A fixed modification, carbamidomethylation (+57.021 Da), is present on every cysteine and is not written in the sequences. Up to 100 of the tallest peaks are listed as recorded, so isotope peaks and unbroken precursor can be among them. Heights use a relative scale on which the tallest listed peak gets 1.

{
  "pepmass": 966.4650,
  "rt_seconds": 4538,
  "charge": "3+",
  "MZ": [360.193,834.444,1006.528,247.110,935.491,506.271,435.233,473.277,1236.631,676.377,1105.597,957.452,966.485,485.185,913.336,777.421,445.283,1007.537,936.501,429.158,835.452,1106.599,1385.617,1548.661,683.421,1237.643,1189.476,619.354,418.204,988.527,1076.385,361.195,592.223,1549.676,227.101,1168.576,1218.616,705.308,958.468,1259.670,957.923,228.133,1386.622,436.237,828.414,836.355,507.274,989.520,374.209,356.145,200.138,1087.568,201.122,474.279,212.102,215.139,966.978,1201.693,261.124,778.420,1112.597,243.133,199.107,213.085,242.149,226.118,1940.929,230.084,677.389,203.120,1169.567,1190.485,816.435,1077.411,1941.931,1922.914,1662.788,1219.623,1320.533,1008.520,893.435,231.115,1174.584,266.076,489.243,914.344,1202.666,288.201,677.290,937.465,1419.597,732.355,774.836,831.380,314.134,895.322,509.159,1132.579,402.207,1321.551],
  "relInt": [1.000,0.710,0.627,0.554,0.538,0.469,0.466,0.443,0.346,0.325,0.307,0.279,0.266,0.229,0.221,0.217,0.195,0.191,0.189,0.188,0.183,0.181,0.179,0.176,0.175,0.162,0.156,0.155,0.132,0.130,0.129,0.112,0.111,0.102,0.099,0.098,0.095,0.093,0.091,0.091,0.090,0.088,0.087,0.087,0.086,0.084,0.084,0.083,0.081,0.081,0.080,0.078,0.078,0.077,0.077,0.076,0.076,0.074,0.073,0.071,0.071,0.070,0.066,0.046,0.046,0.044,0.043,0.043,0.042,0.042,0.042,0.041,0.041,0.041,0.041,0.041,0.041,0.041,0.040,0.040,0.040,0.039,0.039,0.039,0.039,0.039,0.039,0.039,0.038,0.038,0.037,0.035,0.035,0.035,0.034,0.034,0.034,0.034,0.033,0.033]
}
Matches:
1. VM[+15.9949]LLPEEEPDTDYIMVATGTGIAPYR | strong
Modifications: oxidation on M2 | Chemical formula: C128H201N29O43S2 | Precursor error: -4.9 ppm | Cleavages seen: 17 of 25 | Species: Phaeodactylum tricornutum | Measured neutral mass: 2896.373 Da | Order not fixed by the main ion series: V1-M2, P5-E7, P9-D12, P24-R26
Assigned peaks:
- b3, 360.193
- y8, 834.444
- y10, 1006.528
- b2, 247.110
- y9, 935.491
- y4, 506.271
- y3, 435.233
- b4, 473.277
- y12, 1236.631
- y6, 676.377
- y11, 1105.597
- b8, 957.452
- int. PEEE, 485.185
- y7, 777.421
- a4, 445.283
- y10 M+1, 1007.537
- y9 M+1, 936.501
- int. PDTD, 429.158
- y8 M+1, 835.452
- y11 M+1, 1106.599
- b12, 1385.617
- b13, 1548.661
- y12 M+1, 1237.643
- y5, 619.354
- y3-NH3, 418.204
- b3 M+1, 361.195
- int. PDTDY, 592.223
- b13 M+1, 1549.676
- int. PE, 227.101
- y12-H2O, 1218.616
- int. PDTDYI, 705.308
- b12 M+1, 1386.622
- y3 M+1, 436.237
- b7, 828.414
- y4 M+1, 507.274
- int. M[+15.9949]LL, 374.209
- int. PEE, 356.145
- b4 M+1, 474.279
- int. M[+15.9949]L, 261.124
- y7 M+1, 778.420
- int. PE-CO, 199.107
- int. PD, 213.085
- int. GIA, 242.149
- y18, 1940.929
- int. MV-CO, 203.120
- y8-H2O, 816.435
- y18 M+1, 1941.931
- y18-H2O, 1922.914
- y12-H2O M+1, 1219.623
- int. MV, 231.115
- y4-NH3, 489.243
- int. PDT, 314.134

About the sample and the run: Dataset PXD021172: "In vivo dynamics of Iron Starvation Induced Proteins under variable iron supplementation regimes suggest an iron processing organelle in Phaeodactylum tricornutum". The sample originates from Phaeodactylum tricornutum. The sample: material: cells. The sample was digested using trypsin. Instrument | Q Exactive Plus.